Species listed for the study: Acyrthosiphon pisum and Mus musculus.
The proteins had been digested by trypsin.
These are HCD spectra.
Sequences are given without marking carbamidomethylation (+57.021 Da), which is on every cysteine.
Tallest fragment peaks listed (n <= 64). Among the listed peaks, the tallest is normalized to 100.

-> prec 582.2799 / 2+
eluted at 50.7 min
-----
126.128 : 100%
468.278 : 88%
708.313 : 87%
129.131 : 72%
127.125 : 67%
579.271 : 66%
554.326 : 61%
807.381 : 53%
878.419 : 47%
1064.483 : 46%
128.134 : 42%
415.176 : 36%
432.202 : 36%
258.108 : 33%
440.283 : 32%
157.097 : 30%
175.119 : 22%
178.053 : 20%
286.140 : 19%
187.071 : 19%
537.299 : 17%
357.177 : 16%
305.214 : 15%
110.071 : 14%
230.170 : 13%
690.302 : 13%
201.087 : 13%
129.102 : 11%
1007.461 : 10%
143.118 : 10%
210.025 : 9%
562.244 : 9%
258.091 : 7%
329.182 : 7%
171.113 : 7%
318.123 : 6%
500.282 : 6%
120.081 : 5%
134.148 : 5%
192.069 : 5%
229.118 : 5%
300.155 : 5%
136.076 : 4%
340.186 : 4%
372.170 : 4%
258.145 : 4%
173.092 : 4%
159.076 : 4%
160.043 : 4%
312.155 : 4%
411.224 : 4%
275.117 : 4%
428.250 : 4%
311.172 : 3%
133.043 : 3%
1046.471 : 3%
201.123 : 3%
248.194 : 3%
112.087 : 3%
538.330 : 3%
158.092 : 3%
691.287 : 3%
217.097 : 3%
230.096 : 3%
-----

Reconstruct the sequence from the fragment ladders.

The 2+ precursor ion, m/z 582.2799, has neutral mass 1162.545 Da.

y ions: C-terminus first, starting mass water plus a proton (19.018):
y1 175.119: +156.101 = R
y3 432.202: +257.083 = maybe C(+57.02) + P, or E + Q; order not shown
y4 579.271: +147.069 = F
y5 708.313: +129.042 = E
y6 807.381: +99.068 = V
y7 878.419: +71.038 = A
y8 1007.461: +129.042 = E
y9 1064.483: +57.022 = G
Spacing between the final y ion and MH+: 99.07 = V

b series (read from the N-terminus; start 1.007, a proton):
b 157.097: +156.090 = maybe R, or G + V; order not shown
b 286.140: +129.043 = E
b 357.177: +71.037 = A

That gives VGEAVEF<257.083>R; these steps do not settle the rest.

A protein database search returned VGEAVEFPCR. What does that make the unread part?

257.083 = PC[+57.0215] (calculated 257.083)
Total: 1162.544 Da calculated, 1162.545 Da from the precursor.

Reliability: 0.99
Ion assignments: {"708.313": "y_5", "579.271": "y_4", "807.381": "y_6", "878.419": "y_7", "1064.483": "y_9", "415.176": "y_3-NH3", "432.202": "y_3", "258.108": "internal GEA", "157.097": "b_2", "175.119": "y_1", "286.140": "b_3", "187.071": "internal GE", "357.177": "b_4", "690.302": "y_5-H2O", "201.087": "internal EA", "129.102": "a_2", "1007.461": "y_8", "143.118": "internal AV-CO", "562.244": "y_4-NH3", "258.091": "internal PC", "329.182": "a_4", "171.113": "internal AV", "318.123": "y_2-NH3", "120.081": "imm(F)", "229.118": "internal VE", "300.155": "internal EAV", "258.145": "a_3", "173.092": "internal EA-CO", "159.076": "internal GE-CO", "133.043": "imm(C(cam))", "1046.471": "y_9-H2O", "201.123": "internal VE-CO", "112.087": "imm(R-NH3)", "158.092": "y_1-NH3", "691.287": "y_5-NH3", "230.096": "internal PC-CO"}